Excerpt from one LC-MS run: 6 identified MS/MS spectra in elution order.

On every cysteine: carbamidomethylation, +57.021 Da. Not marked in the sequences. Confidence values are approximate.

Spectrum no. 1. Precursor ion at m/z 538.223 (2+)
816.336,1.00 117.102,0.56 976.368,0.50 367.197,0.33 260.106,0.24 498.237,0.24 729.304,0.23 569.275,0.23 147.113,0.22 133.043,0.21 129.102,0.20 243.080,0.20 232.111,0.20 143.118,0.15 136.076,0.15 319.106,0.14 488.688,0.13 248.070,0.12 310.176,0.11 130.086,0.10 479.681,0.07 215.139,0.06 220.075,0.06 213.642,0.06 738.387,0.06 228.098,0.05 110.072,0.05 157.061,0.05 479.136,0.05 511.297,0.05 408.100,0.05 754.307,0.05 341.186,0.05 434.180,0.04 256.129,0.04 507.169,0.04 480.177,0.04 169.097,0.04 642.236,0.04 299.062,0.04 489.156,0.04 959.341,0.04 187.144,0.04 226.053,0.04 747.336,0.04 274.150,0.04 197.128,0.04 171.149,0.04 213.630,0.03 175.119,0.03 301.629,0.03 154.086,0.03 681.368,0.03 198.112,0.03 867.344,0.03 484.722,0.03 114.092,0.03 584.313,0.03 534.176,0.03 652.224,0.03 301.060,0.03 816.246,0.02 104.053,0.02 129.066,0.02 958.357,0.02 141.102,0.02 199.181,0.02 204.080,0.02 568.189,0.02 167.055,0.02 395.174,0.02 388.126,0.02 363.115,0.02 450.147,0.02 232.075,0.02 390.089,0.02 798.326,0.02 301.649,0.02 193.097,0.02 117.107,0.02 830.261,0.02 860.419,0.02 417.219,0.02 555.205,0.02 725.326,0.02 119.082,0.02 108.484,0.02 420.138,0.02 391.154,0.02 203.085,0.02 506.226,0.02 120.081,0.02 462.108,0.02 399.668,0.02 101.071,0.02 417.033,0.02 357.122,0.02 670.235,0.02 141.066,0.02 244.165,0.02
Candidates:
- VCSCAMGYK (99%)
PTMs: only the fixed ones | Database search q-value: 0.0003 | Precursor neutral mass: 1074.431 Da
Labelled peaks: imm. M = 104.053, y1-H2O = 129.102, y1-NH3 = 130.086, imm. C(cam) = 133.043, imm. Y = 136.076, y1 = 147.113, int. AM = 203.085, int. CA-CO = 204.080, int. CS-CO = 220.075, int. CA = 232.075, a2 = 232.111, int. CS = 248.070, b2 = 260.106, y2 = 310.176, int. SCA = 319.106, int. CAM = 363.115, y3 = 367.197, int. CSC-H2O = 390.089, y7-H2O++ = 399.668, int. CSC = 408.100, int. CAMG = 420.138, int. SCAM = 450.147, int. CSCA = 479.136, y8-H2O++ = 479.681, y8-NH3++ = 480.177, y8++ = 488.688, b4-H2O = 489.156, y4 = 498.237, b4 = 507.169, y5 = 569.275, y6 = 729.304, y7-H2O = 798.326, y7 = 816.336, y8-H2O = 958.357, y8-NH3 = 959.341, y8 = 976.368

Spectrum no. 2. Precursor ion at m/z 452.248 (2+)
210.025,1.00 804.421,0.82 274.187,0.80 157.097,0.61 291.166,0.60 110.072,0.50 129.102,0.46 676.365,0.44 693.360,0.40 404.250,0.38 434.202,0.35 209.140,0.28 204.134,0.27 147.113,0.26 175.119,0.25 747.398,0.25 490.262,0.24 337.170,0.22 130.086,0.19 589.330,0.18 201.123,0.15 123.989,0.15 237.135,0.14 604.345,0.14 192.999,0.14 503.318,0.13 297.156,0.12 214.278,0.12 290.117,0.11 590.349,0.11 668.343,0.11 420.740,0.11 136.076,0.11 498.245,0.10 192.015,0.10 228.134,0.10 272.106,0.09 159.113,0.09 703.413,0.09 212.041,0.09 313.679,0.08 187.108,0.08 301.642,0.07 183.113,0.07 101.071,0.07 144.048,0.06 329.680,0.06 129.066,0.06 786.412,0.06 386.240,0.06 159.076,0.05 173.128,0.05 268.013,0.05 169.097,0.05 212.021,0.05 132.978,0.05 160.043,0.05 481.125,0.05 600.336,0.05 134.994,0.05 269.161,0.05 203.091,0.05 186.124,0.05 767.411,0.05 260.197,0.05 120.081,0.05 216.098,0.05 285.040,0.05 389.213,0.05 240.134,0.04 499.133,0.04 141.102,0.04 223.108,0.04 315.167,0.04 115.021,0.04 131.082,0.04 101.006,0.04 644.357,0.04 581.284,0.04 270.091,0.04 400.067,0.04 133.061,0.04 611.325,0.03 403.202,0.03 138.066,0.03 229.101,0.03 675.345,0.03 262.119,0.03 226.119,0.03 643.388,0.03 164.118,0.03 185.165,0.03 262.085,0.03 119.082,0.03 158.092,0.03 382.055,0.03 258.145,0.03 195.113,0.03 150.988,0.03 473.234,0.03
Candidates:
- VGASVTDVR (99%)
PTMs: none | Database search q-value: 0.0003 | Precursor neutral mass: 902.481 Da
Labelled peaks: a2 = 129.102, b2 = 157.097, y1-NH3 = 158.092, y1 = 175.119, int. GAS = 216.098, b3 = 228.134, int. ASV-H2O = 240.134, int. ASV = 258.145, y2 = 274.187, b4-H2O = 297.156, b4 = 315.167, y6-H2O++ = 329.680, y3 = 389.213, y4-NH3 = 473.234, y4 = 490.262, y5 = 589.330, y6 = 676.365, y7 = 747.398, y8-H2O = 786.412, y8 = 804.421

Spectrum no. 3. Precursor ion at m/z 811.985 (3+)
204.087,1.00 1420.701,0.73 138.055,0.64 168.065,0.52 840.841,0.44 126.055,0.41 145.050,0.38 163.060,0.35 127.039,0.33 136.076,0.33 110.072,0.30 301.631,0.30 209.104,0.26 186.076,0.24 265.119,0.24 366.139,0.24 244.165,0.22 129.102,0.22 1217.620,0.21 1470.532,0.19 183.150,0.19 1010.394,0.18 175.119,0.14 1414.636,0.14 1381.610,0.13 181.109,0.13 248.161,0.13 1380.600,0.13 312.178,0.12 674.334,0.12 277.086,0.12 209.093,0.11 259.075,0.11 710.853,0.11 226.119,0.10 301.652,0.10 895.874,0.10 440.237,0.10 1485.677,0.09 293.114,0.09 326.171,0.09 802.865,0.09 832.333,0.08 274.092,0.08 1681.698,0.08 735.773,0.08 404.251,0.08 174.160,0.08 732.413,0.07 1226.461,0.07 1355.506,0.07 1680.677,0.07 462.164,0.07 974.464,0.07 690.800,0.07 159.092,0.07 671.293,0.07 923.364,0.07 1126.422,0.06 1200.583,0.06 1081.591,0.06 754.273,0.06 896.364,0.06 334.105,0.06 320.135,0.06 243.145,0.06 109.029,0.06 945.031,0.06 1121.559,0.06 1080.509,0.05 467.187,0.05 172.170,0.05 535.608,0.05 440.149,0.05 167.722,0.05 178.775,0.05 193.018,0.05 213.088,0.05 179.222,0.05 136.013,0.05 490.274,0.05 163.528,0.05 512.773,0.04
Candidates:
- YEM[Oxidation]EGQPIDETDSCCYQHR (99%)
PTMs: oxidation on M3 | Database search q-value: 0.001 | Precursor neutral mass: 2432.933 Da
Labelled peaks: imm. H = 110.072, imm. Y = 136.076, y1 = 175.119, a2 = 265.119, b2 = 293.114, y2 = 312.178, int. PID = 326.171, int. M[Oxidation]EG = 334.105, b3 = 440.149, y3 = 440.237, int. M[Oxidation]EGQ = 462.164, int. PIDETD = 671.293, y11++ = 735.773, b6 = 754.273, y13-NH3++ = 832.333, y13++ = 840.841, y14-NH3++ = 896.364, y6 = 923.364, y7 = 1010.394, y9 = 1226.461, y10 = 1355.506, y11 = 1470.532, y13 = 1680.677

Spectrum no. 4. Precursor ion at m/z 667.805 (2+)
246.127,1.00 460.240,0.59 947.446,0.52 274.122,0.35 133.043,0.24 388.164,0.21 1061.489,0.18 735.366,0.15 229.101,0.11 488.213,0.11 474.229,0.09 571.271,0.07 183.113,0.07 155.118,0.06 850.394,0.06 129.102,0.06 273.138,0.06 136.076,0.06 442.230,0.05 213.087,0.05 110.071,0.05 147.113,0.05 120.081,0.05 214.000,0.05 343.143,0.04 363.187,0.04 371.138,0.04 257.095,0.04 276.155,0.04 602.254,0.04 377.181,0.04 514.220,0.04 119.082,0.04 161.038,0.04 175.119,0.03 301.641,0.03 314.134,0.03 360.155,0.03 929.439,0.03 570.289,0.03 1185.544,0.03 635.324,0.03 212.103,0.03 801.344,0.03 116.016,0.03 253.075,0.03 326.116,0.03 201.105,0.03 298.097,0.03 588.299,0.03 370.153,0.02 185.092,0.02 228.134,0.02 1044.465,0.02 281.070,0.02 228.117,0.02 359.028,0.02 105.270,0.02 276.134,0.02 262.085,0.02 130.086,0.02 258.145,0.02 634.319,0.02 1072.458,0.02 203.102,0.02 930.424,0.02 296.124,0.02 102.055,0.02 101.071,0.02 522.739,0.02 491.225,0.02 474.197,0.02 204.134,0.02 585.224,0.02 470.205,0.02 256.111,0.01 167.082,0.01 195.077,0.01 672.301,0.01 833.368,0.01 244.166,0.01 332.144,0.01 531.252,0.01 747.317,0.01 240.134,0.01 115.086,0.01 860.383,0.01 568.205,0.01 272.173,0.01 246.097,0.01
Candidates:
- CLNPDFQPSEK (99%)
PTMs: only the fixed ones | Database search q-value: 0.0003 | Precursor neutral mass: 1333.595 Da
Labelled peaks: imm. Q = 101.071, imm. E = 102.055, imm. F = 120.081, y1-H2O = 129.102, y1-NH3 = 130.086, a1 = 133.043, y1 = 147.113, int. PS-H2O = 167.082, int. PS = 185.092, int. NP = 212.103, int. PD = 213.087, int. LN = 228.134, a2 = 246.127, b2-H2O = 256.111, y2-H2O = 258.145, b2 = 274.122, int. FQ = 276.134, y2 = 276.155, int. PSE-H2O = 296.124, int. PSE = 314.134, int. PDF = 360.155, y3 = 363.187, b3-H2O = 370.153, b3-NH3 = 371.138, b3 = 388.164, y4-H2O = 442.230, y4 = 460.240, int. NPDF = 474.197, y8++ = 474.229, int. PDFQ = 488.213, y9-NH3++ = 522.739, y9++ = 531.252, y5-H2O = 570.289, y5-NH3 = 571.271, y5 = 588.299, int. PDFQPS = 672.301, y6 = 735.366, b6 = 747.317, y7-NH3 = 833.368, y7 = 850.394, y8-H2O = 929.439, y8-NH3 = 930.424, y8 = 947.446, y9-NH3 = 1044.465, y9 = 1061.489

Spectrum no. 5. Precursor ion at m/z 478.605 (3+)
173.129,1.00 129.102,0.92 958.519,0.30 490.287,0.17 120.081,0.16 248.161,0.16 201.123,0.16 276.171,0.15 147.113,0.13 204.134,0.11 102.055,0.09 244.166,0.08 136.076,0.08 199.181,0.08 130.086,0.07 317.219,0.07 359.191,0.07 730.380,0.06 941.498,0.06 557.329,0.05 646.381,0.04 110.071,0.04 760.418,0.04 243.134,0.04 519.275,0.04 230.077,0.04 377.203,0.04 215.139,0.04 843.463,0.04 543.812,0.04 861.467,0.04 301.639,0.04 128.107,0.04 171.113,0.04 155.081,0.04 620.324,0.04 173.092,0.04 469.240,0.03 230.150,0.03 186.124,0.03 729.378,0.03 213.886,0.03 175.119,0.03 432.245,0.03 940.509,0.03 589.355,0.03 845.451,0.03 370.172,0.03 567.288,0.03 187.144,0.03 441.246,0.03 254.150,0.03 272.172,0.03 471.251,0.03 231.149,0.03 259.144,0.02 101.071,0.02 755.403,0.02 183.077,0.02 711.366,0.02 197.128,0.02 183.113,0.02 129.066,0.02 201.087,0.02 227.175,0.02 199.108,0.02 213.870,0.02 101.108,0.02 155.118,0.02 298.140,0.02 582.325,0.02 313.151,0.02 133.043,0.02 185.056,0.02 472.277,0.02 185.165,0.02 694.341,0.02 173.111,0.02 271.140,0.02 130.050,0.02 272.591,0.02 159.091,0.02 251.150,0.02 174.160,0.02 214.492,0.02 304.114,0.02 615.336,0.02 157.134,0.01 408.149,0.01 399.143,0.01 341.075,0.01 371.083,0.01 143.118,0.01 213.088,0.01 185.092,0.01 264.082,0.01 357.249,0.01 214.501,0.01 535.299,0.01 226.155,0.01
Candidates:
- SLFKPTNGVLETK (99%)
PTMs: none | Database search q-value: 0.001 | Precursor neutral mass: 1432.793 Da
Labelled peaks: imm. K = 101.108, imm. E = 102.055, imm. F = 120.081, y1-H2O = 129.102, y1-NH3 = 130.086, y1 = 147.113, int. PT-CO = 171.113, a2 = 173.129, b2-H2O = 183.113, int. PT = 199.108, b2 = 201.123, int. LE-CO = 215.139, int. KP = 226.155, y2-H2O = 230.150, int. LE = 243.134, y2 = 248.161, int. NGV = 271.140, int. FK = 276.171, int. PTN = 313.151, y3-H2O = 359.191, int. PTNG = 370.172, y3 = 377.203, int. KPTN = 441.246, int. PTNGV = 469.240, y9-NH3++ = 471.251, y4-H2O = 472.277, y4 = 490.287, y10-NH3++ = 535.299, y10++ = 543.812, int. PTNGVL = 582.325, y5 = 589.355, y6 = 646.381, y7 = 760.418, y8-H2O = 843.463, b8 = 845.451, y8 = 861.467, y9-H2O = 940.509, y9-NH3 = 941.498, y9 = 958.519

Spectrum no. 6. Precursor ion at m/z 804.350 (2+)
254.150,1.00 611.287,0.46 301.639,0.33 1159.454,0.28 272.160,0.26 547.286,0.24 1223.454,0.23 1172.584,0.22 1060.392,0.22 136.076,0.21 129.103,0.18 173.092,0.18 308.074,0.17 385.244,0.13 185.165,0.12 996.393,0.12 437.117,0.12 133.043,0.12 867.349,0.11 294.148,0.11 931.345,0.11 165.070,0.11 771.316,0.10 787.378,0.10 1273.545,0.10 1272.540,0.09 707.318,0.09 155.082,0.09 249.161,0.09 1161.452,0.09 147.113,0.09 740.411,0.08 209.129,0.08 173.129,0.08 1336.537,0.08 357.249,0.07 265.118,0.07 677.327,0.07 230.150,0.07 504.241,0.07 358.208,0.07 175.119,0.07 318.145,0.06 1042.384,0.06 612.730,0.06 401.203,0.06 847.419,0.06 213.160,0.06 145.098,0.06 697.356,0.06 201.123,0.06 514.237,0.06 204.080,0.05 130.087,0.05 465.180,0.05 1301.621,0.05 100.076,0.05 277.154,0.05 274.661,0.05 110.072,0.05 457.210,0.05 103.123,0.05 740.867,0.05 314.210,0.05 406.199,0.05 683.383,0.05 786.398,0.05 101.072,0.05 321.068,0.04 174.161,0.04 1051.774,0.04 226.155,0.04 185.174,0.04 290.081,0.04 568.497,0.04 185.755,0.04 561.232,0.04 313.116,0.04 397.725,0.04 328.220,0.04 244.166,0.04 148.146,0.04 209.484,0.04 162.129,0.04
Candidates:
- ATVLYECCPGYM[Oxidation]K (99%)
PTMs: oxidation on M12 | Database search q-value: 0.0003 | Precursor neutral mass: 1606.685 Da
Labelled peaks: y1-H2O = 129.103, y1-NH3 = 130.087, imm. C(cam) = 133.043, imm. Y = 136.076, a2 = 145.098, y1 = 147.113, b2-H2O = 155.082, b2 = 173.092, int. TV-CO = 173.129, int. VL-CO = 185.165, int. TV = 201.123, int. VL = 213.160, y2-CH4SO = 230.150, a3 = 244.166, int. LY-CO = 249.161, b3-H2O = 254.150, b3 = 272.160, int. LY = 277.154, int. EC = 290.081, y2 = 294.148, int. TVL = 314.210, int. PGY = 318.145, int. CC = 321.068, a4 = 357.249, b4 = 385.244, int. LYE = 406.199, y3 = 457.210, int. PGYM[Oxidation] = 465.180, y4 = 514.237, y5-CH4SO = 547.286, y5 = 611.287, y6-CH4SO = 707.318, y6 = 771.316, y7-CH4SO = 867.349, y7 = 931.345, y8-CH4SO = 996.393, y8-H2O = 1042.384, y8 = 1060.392, y9-CH4SO = 1159.454, y9 = 1223.454, y10-CH4SO = 1272.540, y10-CH4SO isotope = 1273.545, y10 = 1336.537

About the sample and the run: Sample organism: Xenopus laevis. Recorded for this sample: material: calvaria bone (frontoparietal); time: stage NF60 (metamorphic tadpole). The protease here was trypsin. Tandem mass spectra were obtained on Q Exactive HF-X by means of HCD fragmentation.